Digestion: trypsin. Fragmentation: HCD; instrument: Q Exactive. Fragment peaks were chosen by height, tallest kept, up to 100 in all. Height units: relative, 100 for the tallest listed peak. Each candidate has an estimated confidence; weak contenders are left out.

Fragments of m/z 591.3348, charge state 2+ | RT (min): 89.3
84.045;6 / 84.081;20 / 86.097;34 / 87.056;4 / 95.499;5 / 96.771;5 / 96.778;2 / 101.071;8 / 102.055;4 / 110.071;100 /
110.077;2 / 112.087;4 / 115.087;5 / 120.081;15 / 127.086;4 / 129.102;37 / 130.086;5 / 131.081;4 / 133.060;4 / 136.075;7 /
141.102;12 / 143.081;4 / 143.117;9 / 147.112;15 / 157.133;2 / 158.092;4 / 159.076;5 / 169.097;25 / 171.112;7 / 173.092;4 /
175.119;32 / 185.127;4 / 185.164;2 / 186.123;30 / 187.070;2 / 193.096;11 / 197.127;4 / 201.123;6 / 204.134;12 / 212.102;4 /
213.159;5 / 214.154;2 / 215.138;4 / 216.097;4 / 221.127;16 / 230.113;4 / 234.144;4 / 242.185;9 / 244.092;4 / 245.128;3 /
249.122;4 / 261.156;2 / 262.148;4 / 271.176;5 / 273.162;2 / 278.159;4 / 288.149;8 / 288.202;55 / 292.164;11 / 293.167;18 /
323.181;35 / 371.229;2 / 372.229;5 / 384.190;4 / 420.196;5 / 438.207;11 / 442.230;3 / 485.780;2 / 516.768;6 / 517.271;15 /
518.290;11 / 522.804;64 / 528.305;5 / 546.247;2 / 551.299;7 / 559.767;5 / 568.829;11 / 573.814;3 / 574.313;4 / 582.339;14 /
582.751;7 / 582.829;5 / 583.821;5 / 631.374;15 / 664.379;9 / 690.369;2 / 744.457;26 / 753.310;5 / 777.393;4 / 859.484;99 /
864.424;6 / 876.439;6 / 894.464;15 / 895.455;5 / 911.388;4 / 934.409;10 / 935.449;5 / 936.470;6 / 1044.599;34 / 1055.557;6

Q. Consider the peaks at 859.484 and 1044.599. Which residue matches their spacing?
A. The interval measures 185.115 and matches lysine (K) with carbamidomethylation, residue mass 185.116.

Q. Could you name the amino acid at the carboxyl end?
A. Arginine, written R.

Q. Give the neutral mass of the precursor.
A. The value is 1180.655 Da, the product of (m/z − 1.00728) and 2.

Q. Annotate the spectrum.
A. H immonium (110.071); y7 (859.484); y8²⁺ (522.804); y2 (288.202); b2 (323.181); L/I immonium (86.097); y8 (1044.599); y1 (175.119); y6 (744.457); b7 (894.464); y5 (631.374); y4 (518.290); b3 (438.207); b5 (664.379); E-H2O immonium (84.045); b3-H2O (420.196); y2-NH3 (271.176); int. IT (215.138); y1-NH3 (158.092); R-NH3 immonium (112.087); E immonium (102.055); int. IT-H2O (197.127)

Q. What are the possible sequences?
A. HK(cam)DLITEIR, strong, 90%

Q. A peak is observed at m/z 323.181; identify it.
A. m/z 323.181: b2, the first 2 residues (HK), charge 1+.

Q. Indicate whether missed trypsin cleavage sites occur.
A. None.